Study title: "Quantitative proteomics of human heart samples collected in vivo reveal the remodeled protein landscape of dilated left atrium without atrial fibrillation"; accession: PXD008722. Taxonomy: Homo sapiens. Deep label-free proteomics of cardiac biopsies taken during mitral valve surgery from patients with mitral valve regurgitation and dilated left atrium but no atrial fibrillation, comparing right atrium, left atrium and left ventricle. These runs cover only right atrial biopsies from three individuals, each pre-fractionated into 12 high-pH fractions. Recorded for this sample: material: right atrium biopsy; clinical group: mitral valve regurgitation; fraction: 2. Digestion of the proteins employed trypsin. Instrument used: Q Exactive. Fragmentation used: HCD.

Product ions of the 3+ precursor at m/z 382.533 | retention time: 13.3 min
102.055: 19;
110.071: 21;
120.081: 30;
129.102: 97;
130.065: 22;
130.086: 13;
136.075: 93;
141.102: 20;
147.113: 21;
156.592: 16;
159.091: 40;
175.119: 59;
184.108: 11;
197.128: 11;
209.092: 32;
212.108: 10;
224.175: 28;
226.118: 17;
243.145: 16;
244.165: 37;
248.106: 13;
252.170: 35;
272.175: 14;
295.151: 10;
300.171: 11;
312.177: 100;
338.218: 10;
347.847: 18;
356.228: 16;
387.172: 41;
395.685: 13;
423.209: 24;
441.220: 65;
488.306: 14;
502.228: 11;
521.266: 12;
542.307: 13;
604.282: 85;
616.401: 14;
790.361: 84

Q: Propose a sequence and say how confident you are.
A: NKIWYEHR - 0.99

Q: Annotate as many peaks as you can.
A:
- 312.177: y2
- 136.075: Y immonium
- 604.282: y4
- 790.361: y5
- 441.220: y3
- 175.119: y1
- 387.172: y5-17(2+)
- 159.091: W immonium
- 423.209: y3-18
- 110.071: H immonium
- 102.055: E immonium
- 226.118: b2-17
- 156.592: y2(2+)
- 356.228: b3
- 243.145: b2
- 272.175: internal IW-28
- 395.685: y5(2+)
- 542.307: b4
- 300.171: internal IW
- 295.151: y2-17
- 338.218: b3-18
- 212.108: y3-18(2+)